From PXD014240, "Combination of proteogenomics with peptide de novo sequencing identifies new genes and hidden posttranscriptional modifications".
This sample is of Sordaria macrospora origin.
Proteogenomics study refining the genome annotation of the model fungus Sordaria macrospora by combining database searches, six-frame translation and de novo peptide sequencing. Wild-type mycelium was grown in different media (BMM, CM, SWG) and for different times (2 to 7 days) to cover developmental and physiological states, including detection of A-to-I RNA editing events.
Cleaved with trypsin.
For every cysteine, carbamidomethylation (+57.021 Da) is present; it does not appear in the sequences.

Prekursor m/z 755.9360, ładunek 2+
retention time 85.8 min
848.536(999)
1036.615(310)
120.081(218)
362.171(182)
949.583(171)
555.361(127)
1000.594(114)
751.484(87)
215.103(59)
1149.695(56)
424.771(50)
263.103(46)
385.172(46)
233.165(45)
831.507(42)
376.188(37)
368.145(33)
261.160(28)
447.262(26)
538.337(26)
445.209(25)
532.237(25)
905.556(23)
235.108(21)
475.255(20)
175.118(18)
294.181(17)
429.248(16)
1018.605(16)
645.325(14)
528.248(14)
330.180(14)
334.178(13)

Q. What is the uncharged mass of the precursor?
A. 1509.857 Da, i.e. (m/z − 1.00728) × 2.

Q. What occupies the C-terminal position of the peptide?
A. The residue is arginine (R).

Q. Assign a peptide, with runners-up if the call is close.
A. VDFLSTPPVPGLLR
Reliability: 99%

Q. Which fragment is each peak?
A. y(1) = 175.118 | y(5) = 555.361 | y(7) = 751.484 | y(8) = 848.536 | y(8)++ = 424.771 | y(9) = 949.583 | y(10) = 1036.615 | y(11) = 1149.695 | b(2) = 215.103 | b(3) = 362.171 | b(4) = 475.255 | y(5)-NH3 = 538.337 | y(8)-NH3 = 831.507 | y(10)-H2O = 1018.605 | b(6)-H2O = 645.325 | a(3) = 334.178 | a(4) = 447.262 | int(FL-CO) = 233.165 | int(DF-CO) = 235.108 | int(FL) = 261.160 | int(DF) = 263.103 | int(PPV) = 294.181 | int(DFL) = 376.188 | immonium F = 120.081

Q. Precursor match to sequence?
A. Calculated m/z: 755.9350; error: +1.3 ppm.

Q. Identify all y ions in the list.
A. y1, y5, y7, y8, y9, y10 and y11.

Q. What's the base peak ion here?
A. That's y(8) at m/z 848.536, in other words the last 8 residues (PPVPGLLR), charge 1+.

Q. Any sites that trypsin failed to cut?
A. None were missed.